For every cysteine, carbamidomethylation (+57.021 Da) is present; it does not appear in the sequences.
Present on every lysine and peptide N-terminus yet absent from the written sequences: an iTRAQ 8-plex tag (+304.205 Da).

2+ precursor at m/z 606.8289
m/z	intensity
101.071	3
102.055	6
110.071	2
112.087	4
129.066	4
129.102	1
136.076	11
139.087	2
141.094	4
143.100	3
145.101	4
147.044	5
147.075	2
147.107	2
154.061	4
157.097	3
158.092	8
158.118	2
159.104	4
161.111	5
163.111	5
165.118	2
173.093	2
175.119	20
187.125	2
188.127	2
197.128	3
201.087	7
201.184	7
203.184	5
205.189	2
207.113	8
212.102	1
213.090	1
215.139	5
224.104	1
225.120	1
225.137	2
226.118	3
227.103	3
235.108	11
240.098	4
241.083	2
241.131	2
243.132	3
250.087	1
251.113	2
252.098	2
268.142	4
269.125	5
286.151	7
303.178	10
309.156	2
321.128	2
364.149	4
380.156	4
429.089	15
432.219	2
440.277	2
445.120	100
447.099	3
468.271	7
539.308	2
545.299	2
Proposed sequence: YAELEQR
Est. probability: 99%
Mods: only the fixed ones
Chemical formula: C46[13C]7H85N14[15N]O17
Monoisotopic mass: 1211.6453 Da
Intensity explained: 23%
Backbone bonds with an ion: 6 of 6
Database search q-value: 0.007
Protein: Xylulose kinase (Xylb, Q3MIF4)
Observed mass: 1211.643 Da
Peak assignments: {"Imm-Q": 101.071, "Imm-E": 102.055, "Imm-R-17": 112.087, "Imm-Y": 136.076, "y1-17": 158.092, "y1": 175.119, "y2-17": 286.151, "y2": 303.178, "y3": 432.219, "a1": 440.277, "b1": 468.271, "b2": 539.308, "y4": 545.299}

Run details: In terms of species, the sample is from Rattus rattus. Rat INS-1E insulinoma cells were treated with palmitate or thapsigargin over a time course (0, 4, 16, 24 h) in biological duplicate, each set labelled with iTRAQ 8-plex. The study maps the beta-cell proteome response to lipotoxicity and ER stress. Conditions of this sample: material: INS-1E insulinoma cells; strain: INS-1E. The protease here was trypsin. Spectra were acquired by HCD fragmentation; the instrument was LTQ Orbitrap Velos.